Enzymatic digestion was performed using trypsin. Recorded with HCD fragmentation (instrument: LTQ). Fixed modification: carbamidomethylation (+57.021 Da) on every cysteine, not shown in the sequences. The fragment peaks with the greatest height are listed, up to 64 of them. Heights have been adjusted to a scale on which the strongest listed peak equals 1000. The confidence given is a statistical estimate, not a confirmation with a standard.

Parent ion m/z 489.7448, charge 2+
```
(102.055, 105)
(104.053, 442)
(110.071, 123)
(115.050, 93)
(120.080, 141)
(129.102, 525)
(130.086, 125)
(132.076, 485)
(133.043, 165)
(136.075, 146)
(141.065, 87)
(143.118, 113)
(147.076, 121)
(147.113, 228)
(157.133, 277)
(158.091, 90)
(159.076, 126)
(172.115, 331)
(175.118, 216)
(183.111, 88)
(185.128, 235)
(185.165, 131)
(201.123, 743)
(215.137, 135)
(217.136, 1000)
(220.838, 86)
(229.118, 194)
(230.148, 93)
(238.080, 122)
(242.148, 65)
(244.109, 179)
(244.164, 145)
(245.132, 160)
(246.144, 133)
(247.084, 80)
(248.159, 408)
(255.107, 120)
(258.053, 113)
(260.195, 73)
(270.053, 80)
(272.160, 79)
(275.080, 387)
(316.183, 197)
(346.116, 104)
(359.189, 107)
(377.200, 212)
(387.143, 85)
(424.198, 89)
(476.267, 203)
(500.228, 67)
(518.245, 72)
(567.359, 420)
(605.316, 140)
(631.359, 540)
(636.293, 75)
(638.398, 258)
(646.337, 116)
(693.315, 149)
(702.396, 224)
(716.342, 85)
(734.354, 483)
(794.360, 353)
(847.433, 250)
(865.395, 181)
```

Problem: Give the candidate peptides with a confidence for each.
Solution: MLEEVETK
Match probability: 99%

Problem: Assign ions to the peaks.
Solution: 102.055: imm. E, 104.053: imm. M, 129.102: y1-H2O, 130.086: y1-NH3, 147.113: y1, 217.136: a2, 230.148: y2-H2O, 245.132: b2, 248.159: y2, 359.189: y3-H2O, 377.200: y3, 476.267: y4, 605.316: y5, 716.342: y6-H2O, 734.354: y6, 847.433: y7

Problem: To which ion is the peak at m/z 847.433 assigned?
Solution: m/z 847.433 is due to y7, that is, the last 7 residues (LEEVETK), charge 1+.

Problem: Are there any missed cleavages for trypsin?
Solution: Zero.

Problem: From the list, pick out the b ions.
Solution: b2.

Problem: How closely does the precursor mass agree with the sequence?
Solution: Calc. m/z 489.7443, error +1.1 ppm.